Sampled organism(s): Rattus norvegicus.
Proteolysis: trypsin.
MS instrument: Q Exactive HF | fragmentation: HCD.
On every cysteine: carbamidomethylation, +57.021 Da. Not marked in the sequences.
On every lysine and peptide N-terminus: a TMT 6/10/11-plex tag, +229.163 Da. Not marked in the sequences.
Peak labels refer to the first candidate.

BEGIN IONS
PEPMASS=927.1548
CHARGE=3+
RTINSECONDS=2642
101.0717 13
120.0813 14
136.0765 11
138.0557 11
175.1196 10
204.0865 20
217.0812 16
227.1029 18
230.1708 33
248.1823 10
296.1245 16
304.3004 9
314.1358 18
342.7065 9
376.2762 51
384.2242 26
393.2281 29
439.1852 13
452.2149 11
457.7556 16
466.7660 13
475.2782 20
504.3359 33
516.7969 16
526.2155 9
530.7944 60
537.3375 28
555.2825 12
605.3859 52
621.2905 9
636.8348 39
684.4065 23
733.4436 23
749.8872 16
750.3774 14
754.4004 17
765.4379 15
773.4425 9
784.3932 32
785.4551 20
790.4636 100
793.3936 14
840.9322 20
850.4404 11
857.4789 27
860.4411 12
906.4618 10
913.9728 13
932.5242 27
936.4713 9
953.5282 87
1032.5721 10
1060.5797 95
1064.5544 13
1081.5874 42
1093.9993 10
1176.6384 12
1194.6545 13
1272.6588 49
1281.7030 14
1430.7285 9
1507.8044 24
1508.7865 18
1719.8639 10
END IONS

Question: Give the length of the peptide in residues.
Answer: It contains 20 residues.

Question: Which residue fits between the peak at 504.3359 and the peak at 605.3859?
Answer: The gap is 101.0500, which matches threonine (T), residue mass 101.0477.

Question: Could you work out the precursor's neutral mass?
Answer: 2778.443 Da [(m/z − 1.00728) × 3].

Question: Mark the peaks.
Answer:
- 790.4636: y5
- 1060.5797: b7
- 953.5282: y6
- 530.7944: b7^2
- 605.3859: y3
- 376.2762: y1
- 1272.6588: b9
- 1081.5874: y7
- 636.8348: b9^2
- 230.1708: intact tag
- 504.3359: y2
- 784.3932: b12-H2O^2
- 393.2281: b5^2
- 537.3375: b3
- 932.5242: b6
- 384.2242: b5-H2O^2
- 1507.8044: y11
- 733.4436: y4
- 684.4065: b4
- 840.9322: b13-H2O^2
- 785.4551: b5
- 227.1029: int. PE
- 314.1358: int. PES
- 754.4004: y11^2
- 217.0812: int. ES
- 749.8872: b11^2
- 457.7556: b6-H2O^2
- 296.1245: int. PES-H2O
- 1281.7030: y9
- 793.3936: b12^2
- 120.0813: imm F
- 101.0717: imm Q
- 913.9728: b14^2
- 466.7660: b6^2
- 1064.5544: y7-NH3
- 439.1852: int. PDPE
- 860.4411: y13^2
- 555.2825: int. PESLQ
- 136.0765: imm Y
- 1719.8639: y13
- 526.2155: int. PDPES
- 342.7065: b4^2
- 773.4425: y5-NH3

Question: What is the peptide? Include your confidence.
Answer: VAHFTFQPDPESLQYGQTQK (very high)

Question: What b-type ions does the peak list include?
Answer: b3, b4, b5, b6, b7, b9, b11, b12 and b14.

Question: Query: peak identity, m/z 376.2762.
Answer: At m/z 376.2762 the ion is y1, which denotes the last residue (K), charge 1+.

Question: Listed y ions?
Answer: y1, y2, y3, y4, y5, y6, y7, y9, y11 and y13.

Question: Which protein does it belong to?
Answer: 2-oxoisovalerate dehydrogenase subunit beta, mitochondrial (Bckdhb, P35738), residues 49 to 68.